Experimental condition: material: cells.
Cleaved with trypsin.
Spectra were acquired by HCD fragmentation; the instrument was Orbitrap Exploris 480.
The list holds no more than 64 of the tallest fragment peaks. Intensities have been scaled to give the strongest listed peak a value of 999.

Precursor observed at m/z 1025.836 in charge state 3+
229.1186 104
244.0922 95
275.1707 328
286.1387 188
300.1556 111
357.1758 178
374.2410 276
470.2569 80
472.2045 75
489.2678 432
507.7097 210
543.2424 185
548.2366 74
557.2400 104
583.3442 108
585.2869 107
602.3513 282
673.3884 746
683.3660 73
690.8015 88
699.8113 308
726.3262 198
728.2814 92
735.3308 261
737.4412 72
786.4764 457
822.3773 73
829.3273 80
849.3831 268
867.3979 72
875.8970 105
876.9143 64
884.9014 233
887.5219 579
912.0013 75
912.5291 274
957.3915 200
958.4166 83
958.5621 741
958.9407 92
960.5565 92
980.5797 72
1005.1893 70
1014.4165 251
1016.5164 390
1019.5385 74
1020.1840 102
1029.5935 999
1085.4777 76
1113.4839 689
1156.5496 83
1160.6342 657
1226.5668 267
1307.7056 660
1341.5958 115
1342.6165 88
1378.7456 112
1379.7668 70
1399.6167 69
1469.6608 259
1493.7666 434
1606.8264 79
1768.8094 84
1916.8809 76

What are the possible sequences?
* TGHETSDTQGVLDGALDAFMAATLALDVAGK	0.99

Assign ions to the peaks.
1029.5935 y(11); 673.3884 y(7); 958.5621 y(10); 1113.4839 b(11); 1307.7056 y(13); 1160.6342 y(12); 887.5219 y(9); 786.4764 y(8); 1493.7666 y(15); 489.2678 y(5); 275.1707 y(3); 699.8113 b(14)^2+; 602.3513 y(6); 374.2410 y(4); 849.3831 b(17)^2+; 1226.5668 b(12); 735.3308 b(15)^2+; 1469.6608 b(15); 1014.4165 b(10); 884.9014 b(18)^2+; 507.7097 b(10)^2+; 957.3915 b(9); 726.3262 b(15)-H2O^2+; 286.1387 internal LDG; 357.1758 internal LDGA; 1341.5958 b(13); 1378.7456 y(14); 300.1556 internal ALD; 875.8970 b(18)-H2O^2+; 229.1186 internal LD; 557.2400 b(11)^2+; 244.0922 internal DGA; 728.2814 b(7); 1342.6165 b(27)-H2O^2+; 690.8015 b(14)-H2O^2+; 1768.8094 b(18); 829.3273 b(8); 548.2366 b(11)-H2O^2+

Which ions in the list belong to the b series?
b7, b8, b9, b10, b11, b12, b13, b14, b15, b17 and b18.

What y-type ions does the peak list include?
y3, y4, y5, y6, y7, y8, y9, y10, y11, y12, y13, y14 and y15.

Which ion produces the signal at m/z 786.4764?
m/z 786.4764 = y(8); the last 8 residues (LALDVAGK), charge 1+.